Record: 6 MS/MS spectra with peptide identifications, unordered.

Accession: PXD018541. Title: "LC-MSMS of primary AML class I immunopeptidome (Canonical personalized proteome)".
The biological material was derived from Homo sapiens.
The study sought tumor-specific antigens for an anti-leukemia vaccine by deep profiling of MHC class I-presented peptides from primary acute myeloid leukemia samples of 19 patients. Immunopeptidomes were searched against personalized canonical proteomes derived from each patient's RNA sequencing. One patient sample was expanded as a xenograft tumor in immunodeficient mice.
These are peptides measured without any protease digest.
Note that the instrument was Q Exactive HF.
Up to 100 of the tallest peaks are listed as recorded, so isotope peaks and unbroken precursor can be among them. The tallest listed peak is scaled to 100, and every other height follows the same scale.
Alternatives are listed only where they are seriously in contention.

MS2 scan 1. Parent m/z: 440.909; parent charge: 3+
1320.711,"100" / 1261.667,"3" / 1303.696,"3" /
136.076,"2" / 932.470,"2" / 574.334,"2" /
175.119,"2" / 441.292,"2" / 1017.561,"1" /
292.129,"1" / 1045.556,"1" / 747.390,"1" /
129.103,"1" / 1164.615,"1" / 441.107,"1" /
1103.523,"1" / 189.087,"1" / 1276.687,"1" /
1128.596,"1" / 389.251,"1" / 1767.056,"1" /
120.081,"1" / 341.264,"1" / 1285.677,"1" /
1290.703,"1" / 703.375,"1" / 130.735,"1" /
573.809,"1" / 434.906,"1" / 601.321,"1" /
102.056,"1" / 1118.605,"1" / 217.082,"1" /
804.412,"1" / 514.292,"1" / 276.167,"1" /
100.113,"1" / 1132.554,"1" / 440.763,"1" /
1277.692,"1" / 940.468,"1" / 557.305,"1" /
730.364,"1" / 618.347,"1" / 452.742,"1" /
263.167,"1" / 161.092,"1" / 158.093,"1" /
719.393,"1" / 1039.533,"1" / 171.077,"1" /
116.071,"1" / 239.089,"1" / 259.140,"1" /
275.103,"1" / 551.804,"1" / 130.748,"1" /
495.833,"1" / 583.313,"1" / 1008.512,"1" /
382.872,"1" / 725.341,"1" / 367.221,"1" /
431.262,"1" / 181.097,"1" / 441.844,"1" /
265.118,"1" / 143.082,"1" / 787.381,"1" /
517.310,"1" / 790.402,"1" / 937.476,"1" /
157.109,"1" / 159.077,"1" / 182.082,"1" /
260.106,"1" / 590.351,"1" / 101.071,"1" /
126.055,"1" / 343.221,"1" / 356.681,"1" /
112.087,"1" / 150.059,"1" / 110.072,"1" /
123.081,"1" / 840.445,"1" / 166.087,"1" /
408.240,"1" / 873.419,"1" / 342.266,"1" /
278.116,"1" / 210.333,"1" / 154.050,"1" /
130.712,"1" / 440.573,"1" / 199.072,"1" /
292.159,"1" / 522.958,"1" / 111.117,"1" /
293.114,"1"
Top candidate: RRAFSEGQITR
How sure: probable, 90%
Matched intensity: 78%; Protein's organism: Homo sapiens; Residues the ladder does not order: none
What each peak is: p 1320.711, b(8) 932.470, y(5) 574.334, y(1) 175.119, a(9) 1017.561, b(9) 1045.556, b(6) 747.390, y(10) 1164.615, b(10)-H2O 1128.596, y(3) 389.251, immonium F 120.081, y(6) 703.375, b(10)^2+ 573.809, p-H2O^3+ 434.906, b(5)-NH3 601.321, immonium E 102.056, b(7) 804.412, b(4)-NH3 514.292, y(2) 276.167, y(5)-NH3 557.305, b(6)-NH3 730.364, b(5) 618.347, y(1)-NH3 158.093, a(6) 719.393, y(2)-NH3 259.140, y(9) 1008.512, b(3)-NH3 367.221, b(7)-NH3 787.381, y(4) 517.310, y(7) 790.402, y(8) 937.476, b(2)^2+ 157.109, a(5) 590.351, immonium Q 101.071, immonium R-NH3 112.087

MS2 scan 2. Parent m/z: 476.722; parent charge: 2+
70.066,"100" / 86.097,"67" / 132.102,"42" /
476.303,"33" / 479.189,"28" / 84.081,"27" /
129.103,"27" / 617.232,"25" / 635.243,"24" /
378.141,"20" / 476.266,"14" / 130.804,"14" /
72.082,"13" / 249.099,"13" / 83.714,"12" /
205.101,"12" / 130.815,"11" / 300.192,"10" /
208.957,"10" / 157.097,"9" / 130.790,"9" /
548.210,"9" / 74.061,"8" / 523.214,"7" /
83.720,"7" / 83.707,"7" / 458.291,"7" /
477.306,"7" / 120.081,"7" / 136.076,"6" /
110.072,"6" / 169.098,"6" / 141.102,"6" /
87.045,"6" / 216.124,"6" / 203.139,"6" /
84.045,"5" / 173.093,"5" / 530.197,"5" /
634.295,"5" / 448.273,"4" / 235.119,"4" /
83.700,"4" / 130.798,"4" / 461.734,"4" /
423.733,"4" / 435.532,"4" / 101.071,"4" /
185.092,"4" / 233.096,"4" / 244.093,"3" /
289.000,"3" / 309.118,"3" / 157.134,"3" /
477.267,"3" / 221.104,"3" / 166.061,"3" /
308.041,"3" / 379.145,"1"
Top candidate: [Gln->pyro-Glu]-QHETSSPAL
How sure: secure, 99%
Matched intensity: 53%; Protein's organism: Homo sapiens; Residues the ladder does not order: Q1-H2
What each peak is: immonium P 70.066, immonium L/I 86.097, y(1) 132.102, b(4) 479.189, b(6)-H2O 635.243, b(3) 378.141, b(2) 249.099, y(3) 300.192, SP-CO internal 157.097, b(5)-H2O 548.210, immonium T 74.061, immonium H 110.072, PA internal 169.098, PA-CO internal 141.102, y(2) 203.139, a(1) 84.045, immonium Q 101.071, SP internal 185.092, a(2) 221.104, b(3) isotope 379.145

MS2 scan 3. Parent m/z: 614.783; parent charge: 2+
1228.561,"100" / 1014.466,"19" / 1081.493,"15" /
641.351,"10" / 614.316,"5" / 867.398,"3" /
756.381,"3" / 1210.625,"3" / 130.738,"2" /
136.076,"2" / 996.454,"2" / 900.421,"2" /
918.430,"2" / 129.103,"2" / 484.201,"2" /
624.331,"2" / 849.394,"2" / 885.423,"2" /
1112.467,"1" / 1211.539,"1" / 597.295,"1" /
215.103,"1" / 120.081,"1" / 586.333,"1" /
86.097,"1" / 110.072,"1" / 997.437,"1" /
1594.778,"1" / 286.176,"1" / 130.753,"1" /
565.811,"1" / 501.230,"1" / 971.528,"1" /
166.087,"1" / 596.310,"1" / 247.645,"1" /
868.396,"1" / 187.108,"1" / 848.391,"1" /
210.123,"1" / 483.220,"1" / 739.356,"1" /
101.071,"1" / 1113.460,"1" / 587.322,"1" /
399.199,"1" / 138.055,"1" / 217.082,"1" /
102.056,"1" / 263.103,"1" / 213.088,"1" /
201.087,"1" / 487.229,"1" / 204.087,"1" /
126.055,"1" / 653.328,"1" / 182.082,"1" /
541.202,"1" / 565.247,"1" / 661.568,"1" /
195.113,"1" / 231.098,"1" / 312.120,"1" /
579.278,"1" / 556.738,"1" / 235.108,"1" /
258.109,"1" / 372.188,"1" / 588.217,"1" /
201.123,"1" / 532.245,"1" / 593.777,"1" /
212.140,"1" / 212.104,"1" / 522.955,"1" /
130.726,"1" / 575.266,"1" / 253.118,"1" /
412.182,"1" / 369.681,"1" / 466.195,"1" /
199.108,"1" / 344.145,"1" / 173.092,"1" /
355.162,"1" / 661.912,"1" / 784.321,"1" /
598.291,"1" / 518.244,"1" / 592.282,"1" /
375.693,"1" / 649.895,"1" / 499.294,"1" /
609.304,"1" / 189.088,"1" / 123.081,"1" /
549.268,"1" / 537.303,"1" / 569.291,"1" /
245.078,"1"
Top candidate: VDEEDRRYF
How sure: secure, 99%
Matched intensity: 68%; Protein's organism: Homo sapiens; Residues the ladder does not order: none
What each peak is: p 1228.561, y(7) 1014.466, y(4) 641.351, y(5) 756.381, immonium Y 136.076, y(7)-H2O 996.454, b(7) 900.421, y(4)-NH3 624.331, y(6) 885.423, y(8)-NH3 1112.467, b(2) 215.103, immonium F 120.081, y(7)-NH3 997.437, y(1) 166.087, a(2) 187.108, y(5)-NH3 739.356, immonium E 102.056, y(8)^2+ 565.247, y(8)-NH3^2+ 556.738, b(5) 588.217, b(8)^2+ 532.245, b(3) 344.145

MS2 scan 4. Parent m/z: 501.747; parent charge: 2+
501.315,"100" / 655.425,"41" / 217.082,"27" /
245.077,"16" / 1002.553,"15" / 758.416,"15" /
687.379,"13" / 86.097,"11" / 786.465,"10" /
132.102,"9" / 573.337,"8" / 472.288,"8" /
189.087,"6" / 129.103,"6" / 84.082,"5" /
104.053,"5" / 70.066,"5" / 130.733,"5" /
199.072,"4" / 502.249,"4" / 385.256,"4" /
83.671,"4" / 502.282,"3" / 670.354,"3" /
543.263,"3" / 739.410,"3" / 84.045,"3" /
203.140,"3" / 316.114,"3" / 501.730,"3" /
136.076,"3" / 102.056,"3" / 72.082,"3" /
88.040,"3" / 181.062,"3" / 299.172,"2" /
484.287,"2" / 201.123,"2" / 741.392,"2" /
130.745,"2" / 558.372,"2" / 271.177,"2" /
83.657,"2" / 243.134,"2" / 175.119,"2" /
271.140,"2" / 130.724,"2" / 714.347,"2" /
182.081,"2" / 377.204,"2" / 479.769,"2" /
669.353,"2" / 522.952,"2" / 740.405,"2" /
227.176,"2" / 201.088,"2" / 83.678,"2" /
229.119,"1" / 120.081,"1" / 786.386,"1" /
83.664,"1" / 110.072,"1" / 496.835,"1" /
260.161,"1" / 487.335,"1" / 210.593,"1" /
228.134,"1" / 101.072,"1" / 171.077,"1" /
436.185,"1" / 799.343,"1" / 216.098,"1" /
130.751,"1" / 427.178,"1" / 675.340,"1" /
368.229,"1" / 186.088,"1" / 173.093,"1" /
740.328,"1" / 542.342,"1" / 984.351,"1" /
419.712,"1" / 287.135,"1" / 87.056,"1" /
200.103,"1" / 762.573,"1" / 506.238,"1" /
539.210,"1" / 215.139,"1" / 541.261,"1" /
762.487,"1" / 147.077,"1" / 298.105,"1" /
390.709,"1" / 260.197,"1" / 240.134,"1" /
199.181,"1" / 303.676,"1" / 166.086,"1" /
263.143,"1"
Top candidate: DEANTSPRL
How sure: secure, 99%
Matched intensity: 31%; Protein's organism: Homo sapiens; Residues the ladder does not order: D1-E2, P7-R8
What each peak is: a(2) 217.082, b(2) 245.077, y(7) 758.416, y(6) 687.379, immonium L/I 86.097, y(1) 132.102, y(5) 573.337, y(4) 472.288, immonium P 70.066, y(3) 385.256, y(6)-NH3 670.354, immonium E-H2O 84.045, b(3) 316.114, immonium E 102.056, a(1) 88.040, y(7)-NH3 741.392, y(2)-NH3 271.177, y(4)-NH3^2+ 228.134, y(3)-NH3 368.229, ANT internal 287.135, immonium N 87.056, b(3)-H2O 298.105

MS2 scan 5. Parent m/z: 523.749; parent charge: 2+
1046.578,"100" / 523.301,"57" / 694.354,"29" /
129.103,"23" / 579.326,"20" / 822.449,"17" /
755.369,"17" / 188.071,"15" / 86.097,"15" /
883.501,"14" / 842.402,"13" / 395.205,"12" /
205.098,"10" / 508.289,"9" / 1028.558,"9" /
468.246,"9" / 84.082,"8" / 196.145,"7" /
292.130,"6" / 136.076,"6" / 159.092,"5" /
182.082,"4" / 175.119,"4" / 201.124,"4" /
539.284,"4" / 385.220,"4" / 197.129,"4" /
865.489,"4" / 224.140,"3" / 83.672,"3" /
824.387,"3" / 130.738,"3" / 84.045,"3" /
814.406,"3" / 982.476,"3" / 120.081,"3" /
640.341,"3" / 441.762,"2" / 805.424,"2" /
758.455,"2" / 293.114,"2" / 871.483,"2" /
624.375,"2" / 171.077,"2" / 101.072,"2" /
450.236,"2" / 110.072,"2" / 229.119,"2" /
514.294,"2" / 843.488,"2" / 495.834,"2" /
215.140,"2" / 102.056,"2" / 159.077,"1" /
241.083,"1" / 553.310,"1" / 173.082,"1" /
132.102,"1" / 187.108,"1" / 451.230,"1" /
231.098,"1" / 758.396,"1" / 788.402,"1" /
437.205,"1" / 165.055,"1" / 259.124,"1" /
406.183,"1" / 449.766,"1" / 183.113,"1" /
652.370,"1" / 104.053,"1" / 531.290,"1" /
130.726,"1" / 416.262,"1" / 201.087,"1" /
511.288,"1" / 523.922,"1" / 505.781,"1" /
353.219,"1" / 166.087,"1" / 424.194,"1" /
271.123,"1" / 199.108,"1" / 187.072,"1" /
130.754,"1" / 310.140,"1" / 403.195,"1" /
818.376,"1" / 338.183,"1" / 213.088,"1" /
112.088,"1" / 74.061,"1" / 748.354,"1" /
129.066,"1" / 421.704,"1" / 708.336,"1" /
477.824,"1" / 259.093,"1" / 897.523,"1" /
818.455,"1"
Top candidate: VERPASDSW
How sure: probable, 90%
Matched intensity: 15%; Protein's organism: Homo sapiens; Residues the ladder does not order: V1-E2, P4-A5
What each peak is: b(7) 755.369, b(8) 842.402, y(1) 205.098, y(2) 292.130, immonium W 159.092, a(2) 201.124, b(3) 385.220, b(8)-H2O 824.387, immonium E-H2O 84.045, a(8) 814.406, b(6) 640.341, b(2) 229.119, immonium E 102.056, b(5) 553.310, y(7) 818.376, immonium R-NH3 112.088, b(8)^2+ 421.704

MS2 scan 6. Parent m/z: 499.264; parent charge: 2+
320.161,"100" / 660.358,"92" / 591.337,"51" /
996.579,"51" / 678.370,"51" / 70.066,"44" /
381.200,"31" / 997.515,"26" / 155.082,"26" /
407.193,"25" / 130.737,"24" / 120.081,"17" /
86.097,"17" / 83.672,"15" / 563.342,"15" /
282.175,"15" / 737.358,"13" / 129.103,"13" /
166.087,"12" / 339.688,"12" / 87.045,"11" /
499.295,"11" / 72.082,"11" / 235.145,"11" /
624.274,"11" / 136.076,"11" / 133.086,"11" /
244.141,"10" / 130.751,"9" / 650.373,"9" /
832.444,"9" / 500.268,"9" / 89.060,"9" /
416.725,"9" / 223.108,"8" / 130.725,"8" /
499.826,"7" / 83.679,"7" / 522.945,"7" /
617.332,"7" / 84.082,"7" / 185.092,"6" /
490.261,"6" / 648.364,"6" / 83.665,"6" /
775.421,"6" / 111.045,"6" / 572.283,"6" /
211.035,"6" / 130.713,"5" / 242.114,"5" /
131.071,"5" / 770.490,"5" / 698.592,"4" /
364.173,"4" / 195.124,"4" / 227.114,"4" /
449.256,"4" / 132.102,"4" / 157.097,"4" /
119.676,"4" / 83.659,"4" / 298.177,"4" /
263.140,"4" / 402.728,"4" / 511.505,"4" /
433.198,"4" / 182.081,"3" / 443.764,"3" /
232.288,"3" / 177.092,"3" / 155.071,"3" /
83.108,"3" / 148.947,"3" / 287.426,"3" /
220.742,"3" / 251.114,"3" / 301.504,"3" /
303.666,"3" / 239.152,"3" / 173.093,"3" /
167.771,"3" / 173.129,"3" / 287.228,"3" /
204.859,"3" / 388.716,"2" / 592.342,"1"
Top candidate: SRHPLSPGF
How sure: secure, 99%
Matched intensity: 57%; Protein's organism: Homo sapiens; Residues the ladder does not order: S1-R2, P4-L5
What each peak is: y(3) 320.161, b(6)-H2O 660.358, b(5) 591.337, b(6) 678.370, immonium P 70.066, b(3) 381.200, PG internal 155.082, y(4) 407.193, immonium F 120.081, immonium L/I 86.097, a(5) 563.342, y(1) 166.087, b(6)^2+ 339.688, b(2) 244.141, a(6) 650.373, b(8) 832.444, b(8)^2+ 416.725, y(2) 223.108, y(6) 617.332, SP internal 185.092, p-H2O^2+ 490.261, b(7) 775.421, SPG internal 242.114, b(3)-NH3 364.173, b(2)-NH3 227.114, SP-CO internal 157.097, PLS internal 298.177, b(5) isotope 592.342